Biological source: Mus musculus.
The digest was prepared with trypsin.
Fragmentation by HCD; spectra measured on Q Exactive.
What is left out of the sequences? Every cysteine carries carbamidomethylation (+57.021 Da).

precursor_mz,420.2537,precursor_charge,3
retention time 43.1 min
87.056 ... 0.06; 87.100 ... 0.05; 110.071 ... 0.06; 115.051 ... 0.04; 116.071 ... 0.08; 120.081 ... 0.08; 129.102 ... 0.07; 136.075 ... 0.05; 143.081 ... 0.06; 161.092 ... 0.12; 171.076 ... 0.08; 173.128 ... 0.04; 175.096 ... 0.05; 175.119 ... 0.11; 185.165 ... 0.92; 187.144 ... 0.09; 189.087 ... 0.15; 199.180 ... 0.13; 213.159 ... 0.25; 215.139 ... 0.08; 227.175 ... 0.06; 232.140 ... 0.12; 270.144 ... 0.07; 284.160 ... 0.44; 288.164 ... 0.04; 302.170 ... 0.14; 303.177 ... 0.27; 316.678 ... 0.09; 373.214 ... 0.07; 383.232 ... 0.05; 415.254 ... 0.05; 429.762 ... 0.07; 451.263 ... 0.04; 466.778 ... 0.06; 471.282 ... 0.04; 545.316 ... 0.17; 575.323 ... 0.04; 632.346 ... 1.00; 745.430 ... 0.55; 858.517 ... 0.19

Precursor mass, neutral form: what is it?
It comes to 1257.739 Da, via (m/z − 1.00728) × 3.

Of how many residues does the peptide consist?
Number of residues: 11.

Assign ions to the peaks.
175.119: y1 +R
232.140: y2 +G
303.177: y3 +A
545.316: y4 +K(+114.04)
632.346: y5 +S
316.678: y5^2
745.430: y6 +I
373.214: y6^2
858.517: y7 +L
429.762: y7^2
213.159: b2 +LV
471.282: y8-H2O^2
383.232: b4-H2O
185.165: a2
161.092: internal ST-CO
171.076: internal ST-H2O
187.144: internal TL-CO
189.087: internal ST
199.180: internal LI-CO
215.139: internal TL
227.175: internal LI
284.160: internal STL-H2O
302.170: internal STL
415.254: internal STLI

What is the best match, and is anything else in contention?
LVSTLISK(+114.04)AGR
How sure: confident

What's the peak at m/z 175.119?
mz=175.119; ion=y1; description=the last residue (R), charge 1+

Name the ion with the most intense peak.
The ion y5 gives the peak at m/z 632.346; it corresponds to the last 5 residues (SKAGR), charge 1+.